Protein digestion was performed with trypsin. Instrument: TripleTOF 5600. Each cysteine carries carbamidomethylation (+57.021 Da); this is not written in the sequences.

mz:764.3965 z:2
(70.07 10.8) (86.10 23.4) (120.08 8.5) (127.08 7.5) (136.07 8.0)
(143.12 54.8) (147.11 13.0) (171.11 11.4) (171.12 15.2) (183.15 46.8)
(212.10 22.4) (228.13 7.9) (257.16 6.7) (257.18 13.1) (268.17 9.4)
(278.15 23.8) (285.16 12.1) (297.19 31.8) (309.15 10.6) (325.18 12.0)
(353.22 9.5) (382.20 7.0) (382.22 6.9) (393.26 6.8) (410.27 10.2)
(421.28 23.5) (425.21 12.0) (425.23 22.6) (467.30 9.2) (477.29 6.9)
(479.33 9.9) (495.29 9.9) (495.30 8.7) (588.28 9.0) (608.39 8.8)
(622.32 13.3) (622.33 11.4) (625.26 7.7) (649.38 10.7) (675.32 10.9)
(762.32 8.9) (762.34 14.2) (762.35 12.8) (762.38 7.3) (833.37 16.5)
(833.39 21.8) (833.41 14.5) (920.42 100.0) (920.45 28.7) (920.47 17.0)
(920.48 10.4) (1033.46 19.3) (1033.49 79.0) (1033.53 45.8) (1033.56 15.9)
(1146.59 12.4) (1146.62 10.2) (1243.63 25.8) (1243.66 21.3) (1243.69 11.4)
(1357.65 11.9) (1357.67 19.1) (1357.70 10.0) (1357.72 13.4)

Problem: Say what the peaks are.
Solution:
  70.07 imm P
  86.10 imm L/I
  120.08 imm F
  136.07 imm Y
  143.12 a2
  147.11 y1
  171.12 b2
  212.10 int GGP
  228.13 b3
  278.15 y2
  285.16 b4
  382.20 b5
  425.23 y3
  467.30 a6
  477.29 b6-H2O
  495.29 b6
  588.28 y4
  622.32 y11^2+
  675.32 y5
  762.35 y6
  833.39 y7
  920.42 y8
  1033.49 y9
  1146.59 y10
  1243.63 y11
  1357.67 y13

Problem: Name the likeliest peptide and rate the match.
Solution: GIGGPILSASSYFMK
Estimated confidence: almost certain, 99%